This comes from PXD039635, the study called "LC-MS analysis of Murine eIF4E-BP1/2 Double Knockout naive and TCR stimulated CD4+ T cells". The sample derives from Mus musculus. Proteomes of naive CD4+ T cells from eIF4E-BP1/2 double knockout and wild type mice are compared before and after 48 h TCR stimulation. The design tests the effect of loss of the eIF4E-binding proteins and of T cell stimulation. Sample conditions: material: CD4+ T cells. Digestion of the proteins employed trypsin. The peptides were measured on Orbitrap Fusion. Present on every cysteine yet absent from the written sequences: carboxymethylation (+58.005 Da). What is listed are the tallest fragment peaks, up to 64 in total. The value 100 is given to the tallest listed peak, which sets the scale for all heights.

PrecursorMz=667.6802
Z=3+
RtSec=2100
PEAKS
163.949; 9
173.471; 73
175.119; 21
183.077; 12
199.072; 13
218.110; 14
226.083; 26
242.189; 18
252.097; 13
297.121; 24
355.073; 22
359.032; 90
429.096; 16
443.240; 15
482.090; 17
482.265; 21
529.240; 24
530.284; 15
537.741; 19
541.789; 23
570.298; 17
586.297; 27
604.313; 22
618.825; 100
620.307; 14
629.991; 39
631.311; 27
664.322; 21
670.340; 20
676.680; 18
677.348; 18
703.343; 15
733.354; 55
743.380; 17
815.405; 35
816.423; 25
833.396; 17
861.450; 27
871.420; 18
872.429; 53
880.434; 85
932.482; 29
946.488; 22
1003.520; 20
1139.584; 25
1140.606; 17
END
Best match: LKEQQLEEAAKEQEATR, high, 99%
Mods: none; Error: +0.7 ppm; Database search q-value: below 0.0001; Protein: Nuclear mitotic apparatus protein 1 (Numa1, E9Q7G0); Species: Mus musculus; Order not shown by the fragments: E3-L6, Q13-T16
Ions assigned: 175.119 [y1], 242.189 [b2], 482.265 [b4-NH3], 586.297 [y5-H2O], 604.313 [y5], 629.991 [y16+++], 631.311 [y11++], 733.354 [y6], 743.380 [y13-NH3++], 861.450 [y7], 871.420 [y15-H2O++], 880.434 [y15++], 932.482 [y8], 1003.520 [y9], 1140.606 [b10]